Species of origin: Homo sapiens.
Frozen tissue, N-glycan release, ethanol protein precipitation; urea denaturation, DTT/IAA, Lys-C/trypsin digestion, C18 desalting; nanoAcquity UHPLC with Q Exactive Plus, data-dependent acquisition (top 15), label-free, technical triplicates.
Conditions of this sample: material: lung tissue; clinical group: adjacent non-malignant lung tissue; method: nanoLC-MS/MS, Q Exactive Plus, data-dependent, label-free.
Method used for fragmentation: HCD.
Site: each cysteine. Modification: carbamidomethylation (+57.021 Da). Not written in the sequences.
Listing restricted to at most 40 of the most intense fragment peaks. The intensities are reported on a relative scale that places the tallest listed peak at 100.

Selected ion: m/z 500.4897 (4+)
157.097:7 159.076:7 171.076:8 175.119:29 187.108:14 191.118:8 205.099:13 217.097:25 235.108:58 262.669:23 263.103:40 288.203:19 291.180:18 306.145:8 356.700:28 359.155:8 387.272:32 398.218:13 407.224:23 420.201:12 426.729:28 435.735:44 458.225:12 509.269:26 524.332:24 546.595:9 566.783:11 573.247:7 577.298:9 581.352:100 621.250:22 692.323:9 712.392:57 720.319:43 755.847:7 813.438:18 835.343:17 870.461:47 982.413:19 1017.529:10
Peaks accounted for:
y5: 581.352
a2: 235.108
y6: 712.392
y8: 870.461
y8^2+: 435.735
b6: 720.319
b2: 263.103
y3: 387.272
y1: 175.119
y6^2+: 356.700
y8-H2O^2+: 426.729
y9^2+: 509.269
y4: 524.332
y7^2+: 407.224
y4^2+: 262.669
y2: 288.203
b8: 982.413
y7: 813.438
y5^2+: 291.180
y7-H2O^2+: 398.218
internal FG: 205.099
internal DVKD: 458.225
y10^2+: 566.783
y9: 1017.529
a6: 692.323
y14^3+: 546.595
internal KDD: 359.155
internal FGT: 306.145
internal GT: 159.076
Proposed sequence: FDVKDDFDFGTMGHVIR
Estimated probability: 99%
Modified residues: none
Theoretical neutral mass: 1997.9305 Da
From protein: NAD(P) transhydrogenase, mitochondrial (NNT, Q13423)
Location: 408-424
Organism: Homo sapiens
Order not fixed by the main ion series: F1-D2, K4-D6